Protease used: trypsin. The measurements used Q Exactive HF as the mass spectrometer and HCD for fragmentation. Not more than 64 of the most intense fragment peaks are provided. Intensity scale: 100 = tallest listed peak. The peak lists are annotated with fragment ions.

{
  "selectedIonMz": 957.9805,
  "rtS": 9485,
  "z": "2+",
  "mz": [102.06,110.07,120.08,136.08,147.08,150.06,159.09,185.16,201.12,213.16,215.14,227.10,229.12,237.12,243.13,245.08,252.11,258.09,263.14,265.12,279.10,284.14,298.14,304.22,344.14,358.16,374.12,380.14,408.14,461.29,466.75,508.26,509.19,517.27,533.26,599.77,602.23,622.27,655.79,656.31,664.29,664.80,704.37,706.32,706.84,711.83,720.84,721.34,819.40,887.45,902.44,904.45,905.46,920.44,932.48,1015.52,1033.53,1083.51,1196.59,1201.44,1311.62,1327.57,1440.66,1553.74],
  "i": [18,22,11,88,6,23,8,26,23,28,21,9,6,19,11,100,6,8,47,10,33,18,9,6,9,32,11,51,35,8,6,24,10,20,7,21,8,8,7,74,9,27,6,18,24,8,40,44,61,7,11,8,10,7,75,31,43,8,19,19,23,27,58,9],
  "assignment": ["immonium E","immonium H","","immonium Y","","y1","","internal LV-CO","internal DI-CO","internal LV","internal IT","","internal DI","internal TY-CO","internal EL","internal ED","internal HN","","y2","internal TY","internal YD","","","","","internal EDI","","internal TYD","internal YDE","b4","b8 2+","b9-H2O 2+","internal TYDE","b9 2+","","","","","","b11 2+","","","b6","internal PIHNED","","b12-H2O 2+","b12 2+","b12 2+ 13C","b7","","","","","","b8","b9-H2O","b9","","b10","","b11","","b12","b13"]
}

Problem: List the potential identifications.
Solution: IPIHNEDITYDELVLM
ID confidence: secure

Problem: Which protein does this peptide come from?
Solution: Protein TFG (TFG, Q92734), residues 24 to 39.

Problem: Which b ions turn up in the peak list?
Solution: b4, b6, b7, b8, b9, b10, b11, b12 and b13.

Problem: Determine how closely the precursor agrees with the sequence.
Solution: By calculation the m/z is 957.9795, which means an error of +1.0 ppm.